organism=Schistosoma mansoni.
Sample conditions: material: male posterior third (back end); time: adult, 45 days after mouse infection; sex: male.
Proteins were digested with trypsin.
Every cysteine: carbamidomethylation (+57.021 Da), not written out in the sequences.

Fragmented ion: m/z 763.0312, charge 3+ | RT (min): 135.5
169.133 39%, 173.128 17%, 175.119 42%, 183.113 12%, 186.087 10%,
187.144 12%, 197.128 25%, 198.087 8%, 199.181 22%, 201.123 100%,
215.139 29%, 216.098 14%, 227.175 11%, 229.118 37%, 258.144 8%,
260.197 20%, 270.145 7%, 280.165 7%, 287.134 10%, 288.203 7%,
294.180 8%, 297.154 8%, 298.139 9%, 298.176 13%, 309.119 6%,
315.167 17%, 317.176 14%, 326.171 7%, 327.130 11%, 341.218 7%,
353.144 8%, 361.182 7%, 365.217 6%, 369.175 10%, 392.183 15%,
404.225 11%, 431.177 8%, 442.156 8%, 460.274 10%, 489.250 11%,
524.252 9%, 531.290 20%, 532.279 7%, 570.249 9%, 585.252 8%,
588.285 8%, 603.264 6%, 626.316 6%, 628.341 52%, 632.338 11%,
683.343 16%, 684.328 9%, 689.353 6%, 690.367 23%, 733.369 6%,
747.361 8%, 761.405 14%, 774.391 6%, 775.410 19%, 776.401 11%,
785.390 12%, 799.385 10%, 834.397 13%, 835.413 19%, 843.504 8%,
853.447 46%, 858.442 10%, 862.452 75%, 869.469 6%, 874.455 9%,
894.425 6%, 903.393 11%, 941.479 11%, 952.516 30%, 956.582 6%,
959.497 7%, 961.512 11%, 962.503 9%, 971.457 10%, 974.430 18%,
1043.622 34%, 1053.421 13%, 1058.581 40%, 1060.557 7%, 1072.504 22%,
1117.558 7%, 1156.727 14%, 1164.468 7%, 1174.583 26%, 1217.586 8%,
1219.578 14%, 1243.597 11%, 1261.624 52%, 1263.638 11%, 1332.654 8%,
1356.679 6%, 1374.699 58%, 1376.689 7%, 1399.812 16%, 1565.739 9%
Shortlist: {"ILNYGGYSSLFTHSDLDAASR": "90%"}
Precursor mass error: -8.7 ppm
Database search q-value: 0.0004
Residues whose order the peaks leave open: Y4-S9, L16-D17, A18-S20
Peak annotations: y1 = 175.119, y4 = 404.225, y6 = 632.338, y7 = 747.361, y8 = 834.397, y9 = 971.457, y10 = 1072.504, y11 = 1219.578, y12 = 1332.654, b2 = 227.175, b3 = 341.218, a2 = 199.181